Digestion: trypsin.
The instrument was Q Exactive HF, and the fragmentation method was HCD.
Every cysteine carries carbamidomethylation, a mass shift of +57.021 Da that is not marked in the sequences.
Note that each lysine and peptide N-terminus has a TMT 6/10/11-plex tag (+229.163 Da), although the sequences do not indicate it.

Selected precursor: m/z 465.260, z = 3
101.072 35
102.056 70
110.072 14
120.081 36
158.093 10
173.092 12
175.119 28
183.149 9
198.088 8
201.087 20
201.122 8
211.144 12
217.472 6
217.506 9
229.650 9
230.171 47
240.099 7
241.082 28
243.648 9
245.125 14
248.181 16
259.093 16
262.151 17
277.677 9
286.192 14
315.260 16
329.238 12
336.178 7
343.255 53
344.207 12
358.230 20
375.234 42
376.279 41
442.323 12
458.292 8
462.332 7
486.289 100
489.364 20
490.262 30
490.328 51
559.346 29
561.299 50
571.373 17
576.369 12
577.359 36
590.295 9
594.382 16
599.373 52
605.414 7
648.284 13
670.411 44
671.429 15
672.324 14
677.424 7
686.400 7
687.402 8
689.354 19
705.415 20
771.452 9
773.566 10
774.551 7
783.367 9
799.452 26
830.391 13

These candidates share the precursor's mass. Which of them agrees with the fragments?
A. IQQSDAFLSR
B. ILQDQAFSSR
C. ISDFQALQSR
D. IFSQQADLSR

D, peptide IFSQQADLSR. Looking at matched b and y ions, we get 6 for A, 3 for B, 3 for C and 10 for D.

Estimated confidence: 99%
Annotation: 343.255 (b_1), 490.328 (b_2), 561.299 (y_5), 230.171 (tag ion), 375.234 (y_3), 120.081 (imm(F)), 577.359 (b_3), 101.072 (imm(Q)), 490.262 (y_4), 559.346 (b_3-H2O), 175.119 (y_1), 705.415 (b_4), 689.354 (y_6), 262.151 (y_2), 315.260 (a_1), 245.125 (y_2-NH3), 158.093 (y_1-NH3), 687.402 (b_4-H2O), 462.332 (a_2), 677.424 (a_4), 336.178 (y_6-H2O(2+))